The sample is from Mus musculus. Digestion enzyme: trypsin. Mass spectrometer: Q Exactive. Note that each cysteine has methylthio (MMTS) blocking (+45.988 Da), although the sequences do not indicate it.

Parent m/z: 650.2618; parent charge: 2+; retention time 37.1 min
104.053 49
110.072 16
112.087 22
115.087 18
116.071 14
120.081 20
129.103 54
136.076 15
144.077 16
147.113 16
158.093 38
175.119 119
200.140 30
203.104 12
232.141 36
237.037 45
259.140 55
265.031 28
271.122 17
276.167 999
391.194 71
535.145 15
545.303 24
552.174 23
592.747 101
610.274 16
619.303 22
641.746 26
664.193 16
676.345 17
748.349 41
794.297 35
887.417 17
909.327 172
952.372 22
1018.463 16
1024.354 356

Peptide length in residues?
It has 10 residues.

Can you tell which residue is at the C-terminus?
Arginine (R)

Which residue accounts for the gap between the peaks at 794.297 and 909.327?
The residue mass of aspartate (D) is 115.027, which matches the gap of 115.030.

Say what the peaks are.
y_1 +R (175.119); y_2 +T (276.167); y_3 +D (391.194); y_5 +LD (619.303); y_6 +E (748.349); y_9++ +CMR (592.747); b_2 +DC (265.031); b_4 +MR (552.174); b_6 +EL (794.297); b_7 +D (909.327); b_8 +D (1024.354); y_1-NH3 (158.093); y_2-NH3 (259.140); y_7-NH3 (887.417); y_8-NH3 (1018.463); b_4-NH3 (535.145); b_5-NH3 (664.193); a_2 (237.037); precursor-NH3++ (641.746); immonium M (104.053); immonium R-NH3 (112.087)

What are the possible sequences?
{"DCMRELDDTR": "high"}